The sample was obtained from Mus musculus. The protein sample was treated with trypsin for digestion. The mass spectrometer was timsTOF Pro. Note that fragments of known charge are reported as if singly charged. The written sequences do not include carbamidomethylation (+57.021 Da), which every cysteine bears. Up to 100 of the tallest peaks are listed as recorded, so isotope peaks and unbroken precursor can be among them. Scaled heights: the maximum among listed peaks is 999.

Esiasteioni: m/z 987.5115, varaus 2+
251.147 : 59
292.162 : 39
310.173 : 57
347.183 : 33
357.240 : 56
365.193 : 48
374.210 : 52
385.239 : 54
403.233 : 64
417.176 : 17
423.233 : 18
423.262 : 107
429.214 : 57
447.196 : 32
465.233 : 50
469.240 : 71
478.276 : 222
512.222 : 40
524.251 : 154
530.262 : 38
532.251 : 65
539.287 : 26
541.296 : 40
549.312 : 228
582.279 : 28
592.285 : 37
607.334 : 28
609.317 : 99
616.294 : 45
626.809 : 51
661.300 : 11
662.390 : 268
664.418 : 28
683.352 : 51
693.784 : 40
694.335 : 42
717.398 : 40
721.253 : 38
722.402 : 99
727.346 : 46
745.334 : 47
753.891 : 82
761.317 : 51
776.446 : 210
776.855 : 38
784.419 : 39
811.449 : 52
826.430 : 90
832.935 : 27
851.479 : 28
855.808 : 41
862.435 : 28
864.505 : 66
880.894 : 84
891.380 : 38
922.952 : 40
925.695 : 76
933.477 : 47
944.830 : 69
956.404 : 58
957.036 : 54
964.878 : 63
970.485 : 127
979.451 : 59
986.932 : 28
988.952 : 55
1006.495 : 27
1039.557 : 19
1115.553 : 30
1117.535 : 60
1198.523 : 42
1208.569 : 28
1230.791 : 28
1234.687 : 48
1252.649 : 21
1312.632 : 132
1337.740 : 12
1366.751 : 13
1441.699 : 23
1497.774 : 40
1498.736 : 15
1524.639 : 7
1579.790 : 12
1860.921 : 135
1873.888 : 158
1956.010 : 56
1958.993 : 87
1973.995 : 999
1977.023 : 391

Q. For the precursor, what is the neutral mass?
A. With 1.00728 as the proton mass, (m/z − 1.00728) × 2 = 1973.008 Da.

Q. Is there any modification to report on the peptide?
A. No, none to report.

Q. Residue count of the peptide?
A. 17 residues in total.

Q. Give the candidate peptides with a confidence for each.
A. IHNLALNCSTQLADLYK, high, 99%

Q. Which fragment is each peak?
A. y2 310.173 | y3 423.262 | y5 609.317 | y6 722.402 | y11 1312.632 | y15^2 862.435 | y16 1860.921 | b2 251.147 | b3 365.193 | b4 478.276 | b5 549.312 | b6 662.390 | b7 776.446 | b11^2 626.809 | b12^2 683.352 | b15^2 832.935 | y2-H2O 292.162 | y5-NH3 592.285 | b3-H2O 347.183 | b9-NH3 1006.495 | p 1973.995

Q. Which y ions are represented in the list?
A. y2, y3, y5, y6, y11, y15 and y16.

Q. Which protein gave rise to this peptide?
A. SEC24 homolog D, COPII coat complex component (Sec24d, Q6NXL1), residues 762 to 778.

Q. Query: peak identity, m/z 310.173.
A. The ion at m/z 310.173 is y2, corresponding to the last 2 residues (YK), charge 1+.

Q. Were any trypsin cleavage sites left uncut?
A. Zero.